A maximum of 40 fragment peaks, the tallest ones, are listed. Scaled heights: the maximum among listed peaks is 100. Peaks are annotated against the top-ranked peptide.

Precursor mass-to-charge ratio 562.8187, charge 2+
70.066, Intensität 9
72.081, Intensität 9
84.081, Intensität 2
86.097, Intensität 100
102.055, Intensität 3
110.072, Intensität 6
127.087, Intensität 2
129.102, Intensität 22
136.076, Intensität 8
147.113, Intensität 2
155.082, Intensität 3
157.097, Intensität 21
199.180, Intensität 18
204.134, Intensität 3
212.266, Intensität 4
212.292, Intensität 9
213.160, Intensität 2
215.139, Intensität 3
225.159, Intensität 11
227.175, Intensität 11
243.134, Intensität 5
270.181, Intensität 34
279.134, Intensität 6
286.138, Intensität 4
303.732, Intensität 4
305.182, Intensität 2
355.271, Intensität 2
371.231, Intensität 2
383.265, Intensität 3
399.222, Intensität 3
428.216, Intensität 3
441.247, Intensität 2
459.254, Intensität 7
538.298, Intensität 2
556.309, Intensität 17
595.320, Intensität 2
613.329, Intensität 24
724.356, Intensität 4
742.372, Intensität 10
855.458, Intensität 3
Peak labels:
70.066: imm(P)
72.081: imm(V)
84.081: imm(K-NH3)
86.097: imm(L/I)
102.055: imm(E)
127.087: internal GP-CO
129.102: a2
147.113: y1
155.082: internal GP
157.097: b2
199.180: internal LL-CO
204.134: y2
213.160: internal VL
215.139: internal LE-CO
227.175: internal LL
243.134: internal LE
270.181: b3
305.182: y3
355.271: a4
383.265: b4
441.247: y5-H2O
459.254: y5
538.298: y6-H2O
556.309: y6
595.320: y7-H2O
613.329: y7
724.356: y8-H2O
742.372: y8
855.458: y9
Peptide matches:
* GVLLEGPPGTGK | 99%
Modified residues: none; Chemical formula: C50H85N13O16; Precursor error: -0.8 ppm; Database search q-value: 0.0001; Species: Fructobacillus tropaeoli

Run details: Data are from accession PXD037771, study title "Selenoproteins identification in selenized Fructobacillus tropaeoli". Organism: Fructobacillus tropaeoli. Experimental condition: strain: CRL 2034; material: cell-free extract; medium: MRSf; time: 24 h growth; extract: size-exclusion chromatography selenium peak fraction, trypsin digest. For digestion, trypsin was used. MS instrument: Q Exactive HF | fragmentation: HCD.